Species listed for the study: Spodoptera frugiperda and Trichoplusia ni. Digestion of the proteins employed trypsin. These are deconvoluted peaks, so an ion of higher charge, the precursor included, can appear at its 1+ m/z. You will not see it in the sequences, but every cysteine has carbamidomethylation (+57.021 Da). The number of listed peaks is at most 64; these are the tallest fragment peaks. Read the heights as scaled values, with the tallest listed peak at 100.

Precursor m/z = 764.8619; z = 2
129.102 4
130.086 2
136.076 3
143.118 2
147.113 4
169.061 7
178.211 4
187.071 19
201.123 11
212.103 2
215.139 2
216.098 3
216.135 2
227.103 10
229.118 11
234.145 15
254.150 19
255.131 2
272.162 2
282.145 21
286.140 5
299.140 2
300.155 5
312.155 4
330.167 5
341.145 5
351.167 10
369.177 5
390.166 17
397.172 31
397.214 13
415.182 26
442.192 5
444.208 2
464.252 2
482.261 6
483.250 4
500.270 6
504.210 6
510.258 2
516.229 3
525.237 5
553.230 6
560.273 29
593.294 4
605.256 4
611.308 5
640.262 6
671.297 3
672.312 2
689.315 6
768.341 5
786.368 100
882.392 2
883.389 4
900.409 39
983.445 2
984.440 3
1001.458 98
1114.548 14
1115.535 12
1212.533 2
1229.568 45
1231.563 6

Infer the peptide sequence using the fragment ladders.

The precursor m/z of 764.8619 at charge 2+ translates to a neutral mass of 1527.709 Da.

Here is the y series, read from the C-terminus and starting from water plus a proton (19.018):
y1 147.113: +128.095 = K
y2 234.145: +87.032 = S
y4 560.273: +326.128 = tentatively Y + Y
y5 689.315: +129.042 = E
y6 786.368: +97.053 = P
y7 900.409: +114.041 = N
y8 1001.458: +101.049 = T
y9 1114.548: +113.090 = L/I
y10 1229.568: +115.020 = D
MH+ - last y ion: 299.15 = perhaps L/I + W (order unknown)

b ladder (N-terminus first), start = proton (1.007):
b 187.071: +186.064 = perhaps W, or A + D, or E + G (order unknown)
b 300.155: +113.084 = L/I
b 415.182: +115.027 = D

Partial sequence: [186.064]LDLTNPE[326.128]SK. Any L could be I.

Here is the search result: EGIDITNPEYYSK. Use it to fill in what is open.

Gap 186.064 -> EG (186.064)
Gap 326.128 -> YY (326.127)
Total: 1527.709 Da calculated, 1527.709 Da from the precursor.

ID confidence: firm
Peak assignments:
129.10: y1-H2O
130.09: y1-NH3
136.08: imm. Y
147.11: y1
169.06: b2-H2O
187.07: b2
201.12: ID-CO internal
212.10: NP internal
215.14: IT internal
216.10: TN internal
216.14: y2-H2O
227.10: PE internal
229.12: ID internal
234.15: y2
272.16: a3
282.15: b3-H2O
286.14: GID internal
300.16: b3
312.16: DIT-H2O internal
330.17: DIT internal
341.15: NPE internal
390.17: PEY internal
397.17: b4-H2O
415.18: b4
442.19: y7-NH3²⁺
444.21: DITN internal
504.21: NPEY internal
510.26: b5-H2O
553.23: PEYY internal
560.27: y4
611.31: b6-H2O
640.26: PEYYS internal
689.32: y5
786.37: y6
882.39: y7-H2O
883.39: y7-NH3
900.41: y7
983.45: y8-H2O
984.44: y8-NH3
1001.46: y8
1114.55: y9
1212.53: y10-NH3
1229.57: y10